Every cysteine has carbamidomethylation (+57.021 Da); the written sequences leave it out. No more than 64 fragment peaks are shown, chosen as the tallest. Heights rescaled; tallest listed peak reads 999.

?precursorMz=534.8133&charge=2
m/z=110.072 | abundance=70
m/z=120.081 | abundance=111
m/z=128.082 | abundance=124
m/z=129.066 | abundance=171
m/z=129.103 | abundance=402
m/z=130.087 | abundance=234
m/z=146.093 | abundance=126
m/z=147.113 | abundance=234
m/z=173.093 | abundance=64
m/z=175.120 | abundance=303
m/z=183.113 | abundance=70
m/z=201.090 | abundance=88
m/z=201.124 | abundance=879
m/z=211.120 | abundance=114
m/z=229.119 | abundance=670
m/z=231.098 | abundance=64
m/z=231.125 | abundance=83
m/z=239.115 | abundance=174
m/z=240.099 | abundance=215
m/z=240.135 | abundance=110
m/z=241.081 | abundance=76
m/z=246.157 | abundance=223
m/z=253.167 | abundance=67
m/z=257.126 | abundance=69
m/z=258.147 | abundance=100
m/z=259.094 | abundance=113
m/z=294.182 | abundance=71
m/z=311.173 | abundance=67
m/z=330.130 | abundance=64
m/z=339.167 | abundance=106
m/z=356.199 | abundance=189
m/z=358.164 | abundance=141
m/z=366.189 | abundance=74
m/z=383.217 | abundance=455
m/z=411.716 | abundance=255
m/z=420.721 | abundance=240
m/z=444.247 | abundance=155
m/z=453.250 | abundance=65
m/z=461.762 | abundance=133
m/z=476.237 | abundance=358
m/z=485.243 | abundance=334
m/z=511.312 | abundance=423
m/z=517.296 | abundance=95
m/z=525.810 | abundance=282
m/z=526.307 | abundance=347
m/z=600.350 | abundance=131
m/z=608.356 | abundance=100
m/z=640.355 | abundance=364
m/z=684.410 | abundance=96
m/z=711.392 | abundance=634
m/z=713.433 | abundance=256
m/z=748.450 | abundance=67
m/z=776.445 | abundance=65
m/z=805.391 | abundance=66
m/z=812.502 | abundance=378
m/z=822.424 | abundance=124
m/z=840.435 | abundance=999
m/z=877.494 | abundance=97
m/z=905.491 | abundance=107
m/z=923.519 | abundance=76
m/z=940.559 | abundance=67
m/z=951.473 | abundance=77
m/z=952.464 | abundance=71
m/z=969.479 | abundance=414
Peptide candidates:
  QQVLRPAEK [0.99]
PTMs: none; Formula: C46H81N15O14; Monoisotopic mass: 1067.6087 Da; Precursor mass error: +3.1 ppm; Matched intensity: 28%; Bond coverage: 6 of 8; Protein match: Laminin subunit beta-3 (LAMB3, Q13751); Protein positions: 1019-1027; Measured neutral mass: 1067.612 Da; Stretches of unproven order: P6-E8
Labelled peaks:
- 129.103: y1-H2O
- 130.087: y1-NH3
- 147.113: y1
- 239.115: b2-H2O
- 240.099: b2-NH3
- 257.126: b2
- 258.147: y2-H2O
- 339.167: b3-NH3
- 444.247: y4
- 453.250: b8-NH3^2
- 461.762: b8^2
- 525.810: precursor-H2O^2
- 526.307: precursor-H2O^2 isotope
- 600.350: y5
- 608.356: b5-NH3
- 713.433: y6
- 776.445: b7-NH3
- 812.502: y7
- 905.491: b8-NH3
- 940.559: y8

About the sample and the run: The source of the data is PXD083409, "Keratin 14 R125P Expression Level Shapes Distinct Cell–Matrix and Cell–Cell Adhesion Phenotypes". The biological material was derived from Homo sapiens. Sample conditions: material: integrin adhesion complexes from keratinocytes; time: 72 h culture; extract: DTBP-crosslinked integrin adhesion complex isolation, in-gel trypsin digestion. Digest: trypsin. Acquisition instrument: Q Exactive HF.